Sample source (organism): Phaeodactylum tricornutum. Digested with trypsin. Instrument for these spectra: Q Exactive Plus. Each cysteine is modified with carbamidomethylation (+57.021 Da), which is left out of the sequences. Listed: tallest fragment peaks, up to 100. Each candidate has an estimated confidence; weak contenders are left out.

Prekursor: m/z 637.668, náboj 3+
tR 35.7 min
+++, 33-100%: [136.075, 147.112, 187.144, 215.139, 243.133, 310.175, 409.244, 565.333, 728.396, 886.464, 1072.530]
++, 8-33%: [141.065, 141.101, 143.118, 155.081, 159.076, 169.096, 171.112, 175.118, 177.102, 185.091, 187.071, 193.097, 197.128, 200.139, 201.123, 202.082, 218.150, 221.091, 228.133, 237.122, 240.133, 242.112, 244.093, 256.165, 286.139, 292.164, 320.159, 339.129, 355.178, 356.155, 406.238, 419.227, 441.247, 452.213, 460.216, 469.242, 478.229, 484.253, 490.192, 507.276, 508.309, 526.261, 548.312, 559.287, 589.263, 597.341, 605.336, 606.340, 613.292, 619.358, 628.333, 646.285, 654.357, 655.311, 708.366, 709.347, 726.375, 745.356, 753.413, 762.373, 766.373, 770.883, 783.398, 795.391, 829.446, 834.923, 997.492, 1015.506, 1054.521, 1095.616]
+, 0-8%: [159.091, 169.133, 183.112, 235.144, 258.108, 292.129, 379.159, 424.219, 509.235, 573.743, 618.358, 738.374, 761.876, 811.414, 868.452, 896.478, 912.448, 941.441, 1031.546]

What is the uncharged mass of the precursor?
Subtract 1.00728 from the m/z and multiply the result by 3: 1909.982 Da.

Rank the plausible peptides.
- IEKPGSNLGEGTYGVVYK [almost certain]

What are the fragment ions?
* 147.112 = y1
* 310.175 = y2
* 409.244 = y3
* 508.309 = y4
* 565.333 = y5
* 728.396 = y6
* 829.446 = y7
* 886.464 = y8
* 1015.506 = y9
* 1072.530 = y10
* 770.883 = y15^2+
* 834.923 = y16^2+
* 243.133 = b2
* 726.375 = b7
* 896.478 = b9
* 292.164 = y2-18
* 868.452 = y8-18
* 997.492 = y9-18
* 1054.521 = y10-18
* 761.876 = y15-18^2+
* 762.373 = y15-17^2+
* 708.366 = b7-18
* 709.347 = b7-17
* 355.178 = b7-17^2+
* 215.139 = a2
* 141.065 = int GT-18
* 143.118 = int LG-28
* 155.081 = int PG
* 159.076 = int GT
* 171.112 = int LG
* 187.071 = int GE
* 193.097 = int YG-28
* 200.139 = int NL-28
* 202.082 = int SN
* 221.091 = int YG
* 228.133 = int NL
* 242.112 = int PGS
* 244.093 = int GEG
* 256.165 = int GVV
* 320.159 = int YGV
* 356.155 = int PGSN
* 379.159 = int GTYG
* 419.227 = int YGVV
* 469.242 = int PGSNL
* 526.261 = int PGSNLG
* 136.075 = imm Y

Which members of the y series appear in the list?
y1, y2, y3, y4, y5, y6, y7, y8, y9, y10, y15 and y16.

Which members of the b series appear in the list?
b2, b7 and b9.

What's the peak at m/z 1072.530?
At m/z 1072.530: y10, corresponding to the last 10 residues (GEGTYGVVYK), charge 1+.

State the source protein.
Cyclin-dependent kinase 2 homolog (CDKA2, B7GDW6), residues 7 to 24.